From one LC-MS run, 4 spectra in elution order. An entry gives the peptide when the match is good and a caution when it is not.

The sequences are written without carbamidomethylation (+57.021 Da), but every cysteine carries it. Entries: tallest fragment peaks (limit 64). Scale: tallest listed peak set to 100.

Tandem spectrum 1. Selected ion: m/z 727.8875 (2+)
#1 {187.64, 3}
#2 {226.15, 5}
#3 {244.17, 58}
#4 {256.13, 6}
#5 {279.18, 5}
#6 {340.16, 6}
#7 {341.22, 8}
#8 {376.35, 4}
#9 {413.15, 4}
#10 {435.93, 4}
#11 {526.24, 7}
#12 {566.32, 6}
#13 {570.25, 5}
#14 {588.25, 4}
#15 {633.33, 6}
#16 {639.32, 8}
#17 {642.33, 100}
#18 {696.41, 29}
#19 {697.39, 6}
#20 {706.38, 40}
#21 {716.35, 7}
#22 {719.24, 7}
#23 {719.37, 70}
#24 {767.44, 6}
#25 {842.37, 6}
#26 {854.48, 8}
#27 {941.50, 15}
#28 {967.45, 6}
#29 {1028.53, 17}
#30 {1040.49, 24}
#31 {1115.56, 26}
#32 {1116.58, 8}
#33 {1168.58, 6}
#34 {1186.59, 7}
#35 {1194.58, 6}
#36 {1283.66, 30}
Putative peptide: [Carbamyl]-KPASSSSAPQNIPK
Certainty: high
Competing matches: -
Chemical formula: C61H103N19O22; Monoisotopic mass: 1453.7525 Da; Precursor mass error: +5.5 ppm; Protein: Enhancer of mRNA-decapping protein 3 (EDC3, Q96F86); Residues: 106-119; Measured neutral mass: 1453.760 Da
Peak assignments:
#1 {187.64, 3} (unknown)
#2 {226.15, 5} (y2-H2O)
#3 {244.17, 58} (y2)
#4 {256.13, 6} (internal-PAS)
#5 {279.18, 5} (unknown)
#6 {340.16, 6} (internal-PQN)
#7 {341.22, 8} (unknown)
#8 {376.35, 4} (unknown)
#9 {413.15, 4} (unknown)
#10 {435.93, 4} (unknown)
#11 {526.24, 7} (unknown)
#12 {566.32, 6} (unknown)
#13 {570.25, 5} (unknown)
#14 {588.25, 4} (unknown)
#15 {633.33, 6} (y13-H2O^2+)
#16 {639.32, 8} (unknown)
#17 {642.33, 100} (y13^2+)
#18 {696.41, 29} (y6)
#19 {697.39, 6} (unknown)
#20 {706.38, 40} (unknown)
#21 {716.35, 7} (unknown)
#22 {719.24, 7} (unknown)
#23 {719.37, 70} (precursor-NH3^2+)
#24 {767.44, 6} (y7)
#25 {842.37, 6} (unknown)
#26 {854.48, 8} (y8)
#27 {941.50, 15} (y9)
#28 {967.45, 6} (b10-NH3)
#29 {1028.53, 17} (y10)
#30 {1040.49, 24} (unknown)
#31 {1115.56, 26} (y11)
#32 {1116.58, 8} (unknown)
#33 {1168.58, 6} (y12-H2O)
#34 {1186.59, 7} (y12)
#35 {1194.58, 6} (b12-NH3)
#36 {1283.66, 30} (y13)

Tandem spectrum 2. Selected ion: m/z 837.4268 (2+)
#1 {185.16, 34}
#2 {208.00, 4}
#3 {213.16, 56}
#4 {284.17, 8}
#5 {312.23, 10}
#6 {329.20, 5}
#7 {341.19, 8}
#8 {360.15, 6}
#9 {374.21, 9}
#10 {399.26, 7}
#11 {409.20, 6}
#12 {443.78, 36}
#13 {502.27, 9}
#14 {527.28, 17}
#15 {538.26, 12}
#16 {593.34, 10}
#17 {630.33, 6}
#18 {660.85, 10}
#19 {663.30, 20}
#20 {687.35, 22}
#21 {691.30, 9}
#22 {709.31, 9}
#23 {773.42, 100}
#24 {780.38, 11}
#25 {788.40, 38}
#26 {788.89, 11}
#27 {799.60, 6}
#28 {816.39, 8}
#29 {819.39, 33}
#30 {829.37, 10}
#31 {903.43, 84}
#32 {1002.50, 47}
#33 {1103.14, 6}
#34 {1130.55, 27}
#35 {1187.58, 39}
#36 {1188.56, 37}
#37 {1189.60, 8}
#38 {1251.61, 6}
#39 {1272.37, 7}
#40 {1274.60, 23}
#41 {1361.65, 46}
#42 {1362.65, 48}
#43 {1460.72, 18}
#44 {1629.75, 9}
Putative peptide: VLVSSGQVDTGQQQAR at M+1
Certainty: fairly high
Competing matches: -
Chemical formula: C68H117N23O26; Monoisotopic mass: 1671.8540 Da; Protein: WD repeat-containing protein 62 (WDR62, O43379); Residues: 1432-1447; Measured neutral mass: 1672.839 Da (M+1 peak)
Peak assignments:
#1 {185.16, 34} (a2)
#2 {208.00, 4} (unknown)
#3 {213.16, 56} (b2)
#4 {284.17, 8} (unknown)
#5 {312.23, 10} (b3)
#6 {329.20, 5} (unknown)
#7 {341.19, 8} (unknown)
#8 {360.15, 6} (internal-SSGQ)
#9 {374.21, 9} (y3)
#10 {399.26, 7} (b4)
#11 {409.20, 6} (unknown)
#12 {443.78, 36} (unknown)
#13 {502.27, 9} (y4)
#14 {527.28, 17} (unknown)
#15 {538.26, 12} (unknown)
#16 {593.34, 10} (unknown)
#17 {630.33, 6} (y5)
#18 {660.85, 10} (unknown)
#19 {663.30, 20} (unknown)
#20 {687.35, 22} (y6)
#21 {691.30, 9} (unknown)
#22 {709.31, 9} (unknown)
#23 {773.42, 100} (unknown)
#24 {780.38, 11} (unknown)
#25 {788.40, 38} (y7)
#26 {788.89, 11} (unknown)
#27 {799.60, 6} (unknown)
#28 {816.39, 8} (unknown)
#29 {819.39, 33} (unknown)
#30 {829.37, 10} (unknown)
#31 {903.43, 84} (y8)
#32 {1002.50, 47} (y9)
#33 {1103.14, 6} (unknown)
#34 {1130.55, 27} (y10)
#35 {1187.58, 39} (y11)
#36 {1188.56, 37} (unknown)
#37 {1189.60, 8} (unknown)
#38 {1251.61, 6} (unknown)
#39 {1272.37, 7} (unknown)
#40 {1274.60, 23} (y12)
#41 {1361.65, 46} (y13)
#42 {1362.65, 48} (y13 iso1)
#43 {1460.72, 18} (y14)
#44 {1629.75, 9} (unknown)

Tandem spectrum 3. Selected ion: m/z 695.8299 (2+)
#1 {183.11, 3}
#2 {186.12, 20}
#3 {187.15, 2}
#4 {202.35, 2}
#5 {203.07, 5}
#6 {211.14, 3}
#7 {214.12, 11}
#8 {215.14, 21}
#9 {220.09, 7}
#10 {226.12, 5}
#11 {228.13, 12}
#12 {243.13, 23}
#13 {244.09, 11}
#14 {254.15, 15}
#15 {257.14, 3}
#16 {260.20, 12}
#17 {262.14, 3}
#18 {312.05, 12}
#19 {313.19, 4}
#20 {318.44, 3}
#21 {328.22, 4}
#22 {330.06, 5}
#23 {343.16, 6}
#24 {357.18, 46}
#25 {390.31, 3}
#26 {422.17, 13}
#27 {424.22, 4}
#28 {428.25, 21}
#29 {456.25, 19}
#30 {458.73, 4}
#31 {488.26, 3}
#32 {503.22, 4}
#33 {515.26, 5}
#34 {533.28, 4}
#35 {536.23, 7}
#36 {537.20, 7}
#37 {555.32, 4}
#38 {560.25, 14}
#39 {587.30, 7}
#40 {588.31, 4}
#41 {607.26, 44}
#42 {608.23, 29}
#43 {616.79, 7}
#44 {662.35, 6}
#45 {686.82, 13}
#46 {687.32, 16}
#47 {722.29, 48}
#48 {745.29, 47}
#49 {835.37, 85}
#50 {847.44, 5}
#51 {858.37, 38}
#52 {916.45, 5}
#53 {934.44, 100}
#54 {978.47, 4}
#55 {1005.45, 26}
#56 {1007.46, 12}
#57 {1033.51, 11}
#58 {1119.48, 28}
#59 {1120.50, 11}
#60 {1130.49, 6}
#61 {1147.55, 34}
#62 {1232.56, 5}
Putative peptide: IENVVLDANCSR at M+1
Certainty: fairly high
Competing matches: -
Chemical formula: C56H96N18O21S; Monoisotopic mass: 1388.6718 Da; Protein: Polyadenylate-binding protein-interacting protein 1 (PAIP1, Q9H074); Residues: 349-360; Measured neutral mass: 1389.645 Da (M+1 peak)
Peak assignments:
#1 {183.11, 3} (unknown)
#2 {186.12, 20} (internal-NV-CO)
#3 {187.15, 2} (unknown)
#4 {202.35, 2} (unknown)
#5 {203.07, 5} (unknown)
#6 {211.14, 3} (unknown)
#7 {214.12, 11} (internal-NV)
#8 {215.14, 21} (a2)
#9 {220.09, 7} (unknown)
#10 {226.12, 5} (unknown)
#11 {228.13, 12} (unknown)
#12 {243.13, 23} (b2)
#13 {244.09, 11} (internal-EN)
#14 {254.15, 15} (unknown)
#15 {257.14, 3} (unknown)
#16 {260.20, 12} (unknown)
#17 {262.14, 3} (unknown)
#18 {312.05, 12} (unknown)
#19 {313.19, 4} (internal-NVV)
#20 {318.44, 3} (unknown)
#21 {328.22, 4} (unknown)
#22 {330.06, 5} (unknown)
#23 {343.16, 6} (internal-ENV)
#24 {357.18, 46} (b3)
#25 {390.31, 3} (unknown)
#26 {422.17, 13} (unknown)
#27 {424.22, 4} (unknown)
#28 {428.25, 21} (a4)
#29 {456.25, 19} (b4)
#30 {458.73, 4} (unknown)
#31 {488.26, 3} (unknown)
#32 {503.22, 4} (unknown)
#33 {515.26, 5} (unknown)
#34 {533.28, 4} (unknown)
#35 {536.23, 7} (y4)
#36 {537.20, 7} (unknown)
#37 {555.32, 4} (b5)
#38 {560.25, 14} (unknown)
#39 {587.30, 7} (unknown)
#40 {588.31, 4} (unknown)
#41 {607.26, 44} (y5)
#42 {608.23, 29} (unknown)
#43 {616.79, 7} (unknown)
#44 {662.35, 6} (unknown)
#45 {686.82, 13} (precursor-NH3^2+)
#46 {687.32, 16} (precursor-NH3^2+ iso1)
#47 {722.29, 48} (y6)
#48 {745.29, 47} (unknown)
#49 {835.37, 85} (y7)
#50 {847.44, 5} (unknown)
#51 {858.37, 38} (unknown)
#52 {916.45, 5} (unknown)
#53 {934.44, 100} (y8)
#54 {978.47, 4} (unknown)
#55 {1005.45, 26} (unknown)
#56 {1007.46, 12} (unknown)
#57 {1033.51, 11} (y9)
#58 {1119.48, 28} (unknown)
#59 {1120.50, 11} (unknown)
#60 {1130.49, 6} (unknown)
#61 {1147.55, 34} (y10)
#62 {1232.56, 5} (unknown)

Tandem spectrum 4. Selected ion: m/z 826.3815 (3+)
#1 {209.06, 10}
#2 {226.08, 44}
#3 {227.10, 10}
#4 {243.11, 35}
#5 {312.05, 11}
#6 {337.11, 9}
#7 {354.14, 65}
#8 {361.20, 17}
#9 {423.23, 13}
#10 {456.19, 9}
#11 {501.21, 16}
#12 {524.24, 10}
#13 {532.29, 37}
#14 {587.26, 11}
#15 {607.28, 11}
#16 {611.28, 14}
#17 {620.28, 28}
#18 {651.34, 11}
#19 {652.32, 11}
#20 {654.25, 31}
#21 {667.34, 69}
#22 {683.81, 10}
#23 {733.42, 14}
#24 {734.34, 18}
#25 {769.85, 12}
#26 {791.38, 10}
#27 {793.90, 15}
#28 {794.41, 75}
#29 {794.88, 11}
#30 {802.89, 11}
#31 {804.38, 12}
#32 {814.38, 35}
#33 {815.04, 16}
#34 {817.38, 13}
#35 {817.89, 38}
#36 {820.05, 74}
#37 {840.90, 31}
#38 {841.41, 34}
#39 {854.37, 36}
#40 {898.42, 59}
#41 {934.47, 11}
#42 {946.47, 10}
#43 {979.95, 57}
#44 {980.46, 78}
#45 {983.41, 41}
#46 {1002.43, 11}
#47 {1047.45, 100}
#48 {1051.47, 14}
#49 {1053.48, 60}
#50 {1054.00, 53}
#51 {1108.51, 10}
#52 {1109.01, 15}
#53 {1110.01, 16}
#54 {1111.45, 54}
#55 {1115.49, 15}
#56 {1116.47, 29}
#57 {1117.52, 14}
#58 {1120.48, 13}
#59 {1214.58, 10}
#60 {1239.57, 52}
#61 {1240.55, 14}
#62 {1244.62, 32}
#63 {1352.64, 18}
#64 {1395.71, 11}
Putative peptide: Q[Deamidated]NQFYDTQVIKQENESGYER
Certainty: low
Competing matches: QNQFYDTQVIKQENESGYER at M+1 [very low]; QNQ[Deamidated]FYDTQVIKQENESGYER [very low]
Protein: Heterogeneous nuclear ribonucleoprotein U-like protein 1 (HNRNPUL1, Q9BUJ2); Residues: 107-126; Measured neutral mass: 2476.123 Da
Peak assignments (first sequence):
#1 {209.06, 10} (unknown)
#2 {226.08, 44} (b2-H2O)
#3 {227.10, 10} (unknown)
#4 {243.11, 35} (unknown)
#5 {312.05, 11} (unknown)
#6 {337.11, 9} (unknown)
#7 {354.14, 65} (b3-H2O)
#8 {361.20, 17} (unknown)
#9 {423.23, 13} (unknown)
#10 {456.19, 9} (unknown)
#11 {501.21, 16} (b4-H2O)
#12 {524.24, 10} (y4)
#13 {532.29, 37} (unknown)
#14 {587.26, 11} (unknown)
#15 {607.28, 11} (unknown)
#16 {611.28, 14} (y5)
#17 {620.28, 28} (y10^2+)
#18 {651.34, 11} (unknown)
#19 {652.32, 11} (unknown)
#20 {654.25, 31} (unknown)
#21 {667.34, 69} (unknown)
#22 {683.81, 10} (unknown)
#23 {733.42, 14} (unknown)
#24 {734.34, 18} (unknown)
#25 {769.85, 12} (unknown)
#26 {791.38, 10} (unknown)
#27 {793.90, 15} (unknown)
#28 {794.41, 75} (unknown)
#29 {794.88, 11} (unknown)
#30 {802.89, 11} (unknown)
#31 {804.38, 12} (unknown)
#32 {814.38, 35} (unknown)
#33 {815.04, 16} (unknown)
#34 {817.38, 13} (unknown)
#35 {817.89, 38} (unknown)
#36 {820.05, 74} (unknown)
#37 {840.90, 31} (y14^2+)
#38 {841.41, 34} (unknown)
#39 {854.37, 36} (y7)
#40 {898.42, 59} (y15^2+)
#41 {934.47, 11} (unknown)
#42 {946.47, 10} (unknown)
#43 {979.95, 57} (y16^2+)
#44 {980.46, 78} (y16^2+ iso1)
#45 {983.41, 41} (y8)
#46 {1002.43, 11} (unknown)
#47 {1047.45, 100} (unknown)
#48 {1051.47, 14} (unknown)
#49 {1053.48, 60} (y17^2+)
#50 {1054.00, 53} (unknown)
#51 {1108.51, 10} (y18-H2O^2+)
#52 {1109.01, 15} (y18-NH3^2+)
#53 {1110.01, 16} (unknown)
#54 {1111.45, 54} (y9)
#55 {1115.49, 15} (unknown)
#56 {1116.47, 29} (unknown)
#57 {1117.52, 14} (y18^2+)
#58 {1120.48, 13} (unknown)
#59 {1214.58, 10} (unknown)
#60 {1239.57, 52} (y10)
#61 {1240.55, 14} (unknown)
#62 {1244.62, 32} (unknown)
#63 {1352.64, 18} (y11)
#64 {1395.71, 11} (unknown)

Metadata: The sample material stems from Homo sapiens. The peptides result from digestion with trypsin. Fragmentation | HCD.